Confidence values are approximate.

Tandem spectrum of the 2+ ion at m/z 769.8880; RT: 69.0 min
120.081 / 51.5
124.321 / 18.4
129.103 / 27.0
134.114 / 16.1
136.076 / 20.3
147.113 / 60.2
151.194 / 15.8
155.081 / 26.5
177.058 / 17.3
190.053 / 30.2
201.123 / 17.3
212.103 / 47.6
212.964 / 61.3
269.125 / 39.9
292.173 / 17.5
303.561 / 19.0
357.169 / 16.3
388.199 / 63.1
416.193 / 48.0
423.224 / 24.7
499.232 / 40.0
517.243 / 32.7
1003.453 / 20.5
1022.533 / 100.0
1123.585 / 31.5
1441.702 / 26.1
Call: PGGGFTPNFQLFEK
Probability: 99%
Mods: none | Chemical formula: C73H103N17O20 | Mass error: +3.2 ppm | Neutral mass: 1537.761 Da | Order not fixed by the main ion series: P7-L11, F12-E13
Fragment ions:
* 147.113 = y1+
* 423.224 = y3+
* 1022.533 = y8+
* 1123.585 = y9+
* 1441.702 = y13+
* 155.081 = b2+
* 212.103 = b3+
* 269.125 = b4+
* 416.193 = b5+
* 517.243 = b6+
* 129.103 = y1-H2O+
* 499.232 = b6-H2O+
* 388.199 = a5+
* 120.081 = imm(F)

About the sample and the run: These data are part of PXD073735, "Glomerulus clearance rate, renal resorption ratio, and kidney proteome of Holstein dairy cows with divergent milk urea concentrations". The sample material stems from Bos taurus. Recorded for this sample: strain: German Holstein; material: kidney cortex and medulla; medium: total mixed ration, 15% crude protein. enzyme=trypsin. Spectrometer: Q Exactive HF.